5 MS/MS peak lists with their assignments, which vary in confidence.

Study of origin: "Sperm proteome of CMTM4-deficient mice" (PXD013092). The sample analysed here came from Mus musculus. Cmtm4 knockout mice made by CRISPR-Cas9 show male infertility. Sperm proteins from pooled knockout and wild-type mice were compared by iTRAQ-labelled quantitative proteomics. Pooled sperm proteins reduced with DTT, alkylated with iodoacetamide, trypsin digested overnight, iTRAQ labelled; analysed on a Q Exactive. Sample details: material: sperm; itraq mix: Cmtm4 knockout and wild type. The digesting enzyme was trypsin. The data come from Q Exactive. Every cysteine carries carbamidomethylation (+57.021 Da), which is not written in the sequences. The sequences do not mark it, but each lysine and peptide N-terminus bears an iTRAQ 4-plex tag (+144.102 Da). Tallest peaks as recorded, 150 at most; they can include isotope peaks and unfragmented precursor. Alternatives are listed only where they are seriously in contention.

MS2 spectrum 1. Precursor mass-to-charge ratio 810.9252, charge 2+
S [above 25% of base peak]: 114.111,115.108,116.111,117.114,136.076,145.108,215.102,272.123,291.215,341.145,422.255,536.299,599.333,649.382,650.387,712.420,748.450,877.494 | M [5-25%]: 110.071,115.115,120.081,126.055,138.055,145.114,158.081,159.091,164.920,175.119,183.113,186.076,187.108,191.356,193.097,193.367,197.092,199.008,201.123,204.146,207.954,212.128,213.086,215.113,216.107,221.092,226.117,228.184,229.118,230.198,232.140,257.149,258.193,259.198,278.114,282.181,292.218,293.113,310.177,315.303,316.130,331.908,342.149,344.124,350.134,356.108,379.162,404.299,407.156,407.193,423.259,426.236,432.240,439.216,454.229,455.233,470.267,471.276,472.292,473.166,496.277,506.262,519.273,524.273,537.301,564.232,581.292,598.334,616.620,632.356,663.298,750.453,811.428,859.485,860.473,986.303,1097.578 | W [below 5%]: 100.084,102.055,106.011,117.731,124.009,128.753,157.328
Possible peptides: unidentified

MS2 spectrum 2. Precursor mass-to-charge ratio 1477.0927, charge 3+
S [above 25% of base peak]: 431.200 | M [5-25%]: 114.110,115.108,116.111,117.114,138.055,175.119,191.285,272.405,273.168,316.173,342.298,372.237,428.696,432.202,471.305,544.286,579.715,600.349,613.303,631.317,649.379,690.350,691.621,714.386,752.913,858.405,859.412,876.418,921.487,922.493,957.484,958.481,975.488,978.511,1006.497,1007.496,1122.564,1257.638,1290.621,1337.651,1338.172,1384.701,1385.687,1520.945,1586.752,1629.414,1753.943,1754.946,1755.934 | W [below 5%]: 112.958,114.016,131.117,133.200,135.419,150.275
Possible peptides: no confident match

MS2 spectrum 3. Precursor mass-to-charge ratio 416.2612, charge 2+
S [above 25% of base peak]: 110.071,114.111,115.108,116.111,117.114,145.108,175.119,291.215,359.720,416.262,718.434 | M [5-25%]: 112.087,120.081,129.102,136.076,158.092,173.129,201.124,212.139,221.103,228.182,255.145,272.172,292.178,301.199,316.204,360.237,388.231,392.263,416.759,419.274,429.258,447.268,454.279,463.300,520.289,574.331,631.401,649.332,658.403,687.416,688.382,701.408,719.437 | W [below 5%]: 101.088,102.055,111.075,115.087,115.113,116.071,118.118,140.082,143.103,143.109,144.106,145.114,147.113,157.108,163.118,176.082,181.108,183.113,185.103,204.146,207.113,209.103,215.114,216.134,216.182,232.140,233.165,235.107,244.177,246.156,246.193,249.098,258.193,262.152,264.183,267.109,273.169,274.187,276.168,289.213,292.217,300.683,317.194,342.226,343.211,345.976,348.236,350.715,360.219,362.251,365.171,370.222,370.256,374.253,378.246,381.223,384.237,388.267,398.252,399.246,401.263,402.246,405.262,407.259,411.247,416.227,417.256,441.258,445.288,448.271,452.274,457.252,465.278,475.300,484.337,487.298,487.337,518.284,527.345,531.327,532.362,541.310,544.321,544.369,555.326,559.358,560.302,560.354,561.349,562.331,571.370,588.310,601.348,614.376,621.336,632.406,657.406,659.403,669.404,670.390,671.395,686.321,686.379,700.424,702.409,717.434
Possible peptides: not identified

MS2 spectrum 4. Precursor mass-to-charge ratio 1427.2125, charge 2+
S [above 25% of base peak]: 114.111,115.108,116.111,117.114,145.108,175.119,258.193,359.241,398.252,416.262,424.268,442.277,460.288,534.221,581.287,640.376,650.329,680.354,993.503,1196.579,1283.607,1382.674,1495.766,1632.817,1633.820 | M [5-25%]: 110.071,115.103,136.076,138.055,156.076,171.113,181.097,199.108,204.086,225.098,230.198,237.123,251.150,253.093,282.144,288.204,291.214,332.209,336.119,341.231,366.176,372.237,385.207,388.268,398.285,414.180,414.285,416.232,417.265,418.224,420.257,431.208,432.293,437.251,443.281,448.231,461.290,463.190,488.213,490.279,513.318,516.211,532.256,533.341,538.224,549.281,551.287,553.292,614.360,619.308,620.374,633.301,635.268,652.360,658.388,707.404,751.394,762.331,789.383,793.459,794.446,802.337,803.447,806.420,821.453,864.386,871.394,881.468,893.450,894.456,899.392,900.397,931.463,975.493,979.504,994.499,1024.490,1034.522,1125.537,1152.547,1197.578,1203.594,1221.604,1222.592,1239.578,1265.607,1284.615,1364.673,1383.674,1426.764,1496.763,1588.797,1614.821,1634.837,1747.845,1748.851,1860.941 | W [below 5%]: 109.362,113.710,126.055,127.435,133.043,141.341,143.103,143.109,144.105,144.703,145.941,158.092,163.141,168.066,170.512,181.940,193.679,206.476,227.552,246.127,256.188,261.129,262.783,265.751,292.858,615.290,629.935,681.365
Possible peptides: no peptide assigned

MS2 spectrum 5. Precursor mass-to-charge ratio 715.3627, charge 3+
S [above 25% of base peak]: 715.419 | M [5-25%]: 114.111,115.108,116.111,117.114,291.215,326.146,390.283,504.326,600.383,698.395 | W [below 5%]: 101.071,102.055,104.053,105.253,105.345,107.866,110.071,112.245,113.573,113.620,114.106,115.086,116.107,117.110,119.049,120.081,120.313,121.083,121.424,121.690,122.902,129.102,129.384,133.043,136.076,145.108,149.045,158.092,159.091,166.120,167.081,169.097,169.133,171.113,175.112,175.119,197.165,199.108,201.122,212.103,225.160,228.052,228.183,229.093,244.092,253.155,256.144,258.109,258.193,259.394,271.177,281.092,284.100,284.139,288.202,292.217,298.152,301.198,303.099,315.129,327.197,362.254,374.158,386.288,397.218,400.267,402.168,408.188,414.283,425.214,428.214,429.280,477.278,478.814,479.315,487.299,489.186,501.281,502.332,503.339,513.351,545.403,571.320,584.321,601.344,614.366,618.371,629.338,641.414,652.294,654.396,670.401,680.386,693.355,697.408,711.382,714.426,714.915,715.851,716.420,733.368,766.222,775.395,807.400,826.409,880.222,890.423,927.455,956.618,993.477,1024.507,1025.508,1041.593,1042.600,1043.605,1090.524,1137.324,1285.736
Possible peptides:
#1 VGLVQYNSDPTDEFFLR - probable, 90%
Backbone bonds with an ion: 10 of 16
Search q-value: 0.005
Protein: Collagen alpha-3(VI) chain (Col6a3, E9PWQ3)
Fragment annotation: 101.07: imm Q | 102.06: imm E | 114.11: reporter ion | 114.11: reporter ion | 115.11: reporter ion | 116.11: reporter ion | 116.11: reporter ion | 117.11: reporter ion | 117.11: reporter ion | 120.08: imm F | 121.08: imm F isotope | 136.08: imm Y | 145.11: tag ion | 158.09: y1-NH3 | 175.12: y1 | 271.18: y2-NH3 | 288.20: y2 | 301.20: b2 | 386.29: a3 | 414.28: b3 | 513.35: b4 | 641.41: b5 | 711.38: y5 | 826.41: y6 | 927.46: y7 | 1024.51: y8 | 1025.51: y8 isotope